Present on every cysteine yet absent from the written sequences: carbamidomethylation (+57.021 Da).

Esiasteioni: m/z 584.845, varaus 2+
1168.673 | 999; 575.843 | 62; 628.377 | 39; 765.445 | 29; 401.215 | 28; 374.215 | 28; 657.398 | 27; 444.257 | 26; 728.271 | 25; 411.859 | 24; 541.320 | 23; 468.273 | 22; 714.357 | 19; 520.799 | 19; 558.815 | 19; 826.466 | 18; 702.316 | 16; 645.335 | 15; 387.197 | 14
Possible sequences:
1) RTEIKHIGSK	90%
Molecular formula: C50H89N17O15 | Calculated mass: 1167.6724 Da | Matched intensity: 84% | Bonds covered: 4 of 9 | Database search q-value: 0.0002 | Observed mass: 1167.675 Da
Ion assignments: 541.320 is y5, 387.197 is b3, 628.377 is b5, 765.445 is b6, 468.273 is b8^2, 374.215 is b6-18^2, 575.843 is p-18^2, 1168.673 is p

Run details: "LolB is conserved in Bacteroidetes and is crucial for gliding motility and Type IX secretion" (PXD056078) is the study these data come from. Taxonomy: Flavobacterium johnsoniae. Peptides were generated by digestion with trypsin. The peptides were measured on timsTOF Pro.